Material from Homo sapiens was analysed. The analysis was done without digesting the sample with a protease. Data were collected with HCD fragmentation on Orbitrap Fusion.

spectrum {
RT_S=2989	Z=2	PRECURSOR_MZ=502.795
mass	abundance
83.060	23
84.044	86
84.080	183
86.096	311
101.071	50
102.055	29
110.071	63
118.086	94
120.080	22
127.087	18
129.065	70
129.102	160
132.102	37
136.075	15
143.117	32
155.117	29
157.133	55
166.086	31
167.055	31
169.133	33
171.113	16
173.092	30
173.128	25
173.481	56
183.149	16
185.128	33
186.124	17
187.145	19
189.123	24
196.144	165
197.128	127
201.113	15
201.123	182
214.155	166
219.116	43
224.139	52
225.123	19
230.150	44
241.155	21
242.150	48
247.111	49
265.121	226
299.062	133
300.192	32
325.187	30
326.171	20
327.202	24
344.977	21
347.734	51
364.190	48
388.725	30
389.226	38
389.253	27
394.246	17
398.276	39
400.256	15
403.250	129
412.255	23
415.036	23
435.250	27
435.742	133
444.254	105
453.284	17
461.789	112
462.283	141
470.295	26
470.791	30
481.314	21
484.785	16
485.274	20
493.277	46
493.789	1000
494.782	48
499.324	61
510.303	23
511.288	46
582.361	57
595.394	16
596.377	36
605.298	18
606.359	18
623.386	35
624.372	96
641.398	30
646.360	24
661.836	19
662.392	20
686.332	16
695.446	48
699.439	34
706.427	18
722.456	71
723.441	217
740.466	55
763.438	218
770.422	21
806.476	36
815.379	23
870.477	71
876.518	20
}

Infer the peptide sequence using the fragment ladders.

The uncharged mass of the precursor at m/z 502.795 (2+) is 1003.575 Da.

Stepping through the y ions from the C-terminus, beginning from water plus a proton (19.018):
y1 118.086: +99.068 = V
y2 265.121: +147.035 = M(+15.99)
y3 364.190: +99.069 = V
y? 662.392: +298.202 = residues left unassigned
y? 763.438: +101.046 = T
y? 876.518: +113.080 = L/I
Spacing between the final y ion and MH+: 128.06 = Q

b ions in order from the N-terminus, measured from a proton (1.007):
b2 242.150: +241.143 = a gap that fits L/I + Q (order open)
b? 641.398: +399.248 = residues left unassigned
b? 740.466: +99.068 = V
The whole peptide (MH+ - H2O) lies 246.11 above the last b ion, matching a gap that fits M(+15.99) + V (order open)

So far the sequence reads QLT{298.202}VM(+15.99)V, with masses in place of the unread parts. Read L as L or I.

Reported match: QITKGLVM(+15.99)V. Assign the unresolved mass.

Gap 298.202 -> KGL (298.200)
Total: 1003.574 Da calculated, 1003.575 Da from the precursor.

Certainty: 0.99
Assignments:
84.04 → imm Q-NH3
84.08 → imm K-NH3
86.10 → imm L/I
101.07 → a1
118.09 → y1
143.12 → internal GL-CO
171.11 → internal GL
186.12 → internal KG
201.12 → y2-CH4SO
214.16 → a2
224.14 → b2-H2O
225.12 → b2-NH3
230.15 → internal TK
242.15 → b2
247.11 → y2-H2O
265.12 → y2
300.19 → y3-CH4SO
325.19 → b3-H2O
326.17 → b3-NH3
364.19 → y3
398.28 → internal KGLV
400.26 → internal ITKG
435.25 → b8-H2O++
435.74 → b8-NH3++
444.25 → b8++
453.28 → b4-H2O
470.30 → y5-CH4SO
470.79 → p-CH4SO++
493.79 → p-H2O++
510.30 → b5-H2O
511.29 → b5-NH3
623.39 → b6-H2O
624.37 → b6-NH3
641.40 → b6
662.39 → y6
699.44 → y7-CH4SO
722.46 → b7-H2O
723.44 → b7-NH3
740.47 → b7
763.44 → y7
870.48 → b8-NH3
876.52 → y8